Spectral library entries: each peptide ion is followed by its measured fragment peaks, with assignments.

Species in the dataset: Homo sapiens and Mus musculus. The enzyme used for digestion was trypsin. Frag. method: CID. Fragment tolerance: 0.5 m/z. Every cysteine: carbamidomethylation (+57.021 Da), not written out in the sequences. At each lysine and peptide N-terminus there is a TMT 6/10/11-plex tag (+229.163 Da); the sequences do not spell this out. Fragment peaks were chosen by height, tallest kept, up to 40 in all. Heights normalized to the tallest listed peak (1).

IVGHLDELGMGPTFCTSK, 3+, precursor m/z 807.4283
433.1 ... 0.29 / 463.2 ... 0.10 (y2) /
497.3 ... 0.24 (b7^2) / 526.3 ... 0.11 /
535.2 ... 0.35 (y7^2) / 540.4 ... 0.13 /
553.9 ... 0.16 (b8^2) / 564.1 ... 0.53 (y8^2) /
565.2 ... 0.11 / 582.4 ... 1.00 (b9^2) /
629.4 ... 0.12 (y9^2) / 633.7 ... 0.20 /
648.0 ... 0.31 (b10^2) / 672.0 ... 0.10 /
676.3 ... 0.57 (b11^2) / 677.0 ... 0.12 /
704.3 ... 0.12 / 715.1 ... 0.11 /
724.4 ... 0.40 (y4) / 725.6 ... 0.29 /
766.3 ... 0.23 / 767.6 ... 0.17 /
775.1 ... 0.28 / 775.8 ... 0.11 (b13^2) /
779.3 ... 0.10 (y12^2) / 782.9 ... 0.11 /
786.1 ... 0.10 / 787.2 ... 0.14 /
789.3 ... 0.16 / 793.8 ... 0.16 /
839.7 ... 0.10 / 871.4 ... 0.21 (y5) /
929.1 ... 0.25 (b15^2) / 1017.4 ... 0.20 /
1069.7 ... 0.19 / 1126.6 ... 0.34 (y8) /
1163.5 ... 0.10 / 1294.7 ... 0.28 (b10) /
1315.5 ... 0.13 / 1351.7 ... 0.22 (b11)
Certainty: 99%